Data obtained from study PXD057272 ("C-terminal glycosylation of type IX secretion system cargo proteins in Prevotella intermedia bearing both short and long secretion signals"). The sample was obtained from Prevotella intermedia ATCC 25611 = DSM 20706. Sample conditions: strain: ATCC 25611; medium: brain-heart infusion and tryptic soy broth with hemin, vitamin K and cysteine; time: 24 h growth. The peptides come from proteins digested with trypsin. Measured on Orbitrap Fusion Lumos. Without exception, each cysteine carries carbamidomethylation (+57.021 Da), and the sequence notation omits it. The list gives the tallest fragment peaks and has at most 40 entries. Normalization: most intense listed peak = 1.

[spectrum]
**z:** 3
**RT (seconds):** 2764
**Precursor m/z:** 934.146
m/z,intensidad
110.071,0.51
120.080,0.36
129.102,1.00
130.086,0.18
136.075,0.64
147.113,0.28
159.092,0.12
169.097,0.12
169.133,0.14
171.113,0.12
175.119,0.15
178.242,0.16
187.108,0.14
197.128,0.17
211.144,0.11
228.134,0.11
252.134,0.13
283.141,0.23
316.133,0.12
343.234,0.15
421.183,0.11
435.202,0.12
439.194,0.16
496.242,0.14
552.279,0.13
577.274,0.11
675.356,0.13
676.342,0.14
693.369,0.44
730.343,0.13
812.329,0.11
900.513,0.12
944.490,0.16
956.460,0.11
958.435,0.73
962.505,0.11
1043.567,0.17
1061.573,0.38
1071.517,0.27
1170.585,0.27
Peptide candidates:
1. QLHSQVPATVPANSSIVLPMSFYADK, 90%
Calculated monoisotopic mass: 2799.4266 Da
Share of listed intensity explained: 80%
Bond coverage: 9 of 25
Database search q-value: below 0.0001
Measured neutral mass: 2799.416 Da
Order taken from the database: Q1-V6, P7-T9, P11-I16, P19-M20, S21-F22, Y23-D25
Peaks accounted for: 129.102 y1-H2O; 958.435 y8; 136.075 Imm-Y; 110.071 Imm-H; 693.369 b6; 1061.573 b10; 120.080 Imm-F; 147.113 y1; 1170.585 y10; 1071.517 y9; 283.141 internal PAN; 130.086 y1-NH3; 1043.567 b10-H2O; 197.128 internal VP; 944.490 b9-H2O; 676.342 b6-NH3; 169.133 internal VP-CO; 496.242 y4; 730.343 y6; 675.356 b6-H2O; 169.097 internal PA; 316.133 internal PMS; 962.505 b9; 577.274 b5-NH3; 228.134 internal QV; 211.144 internal LP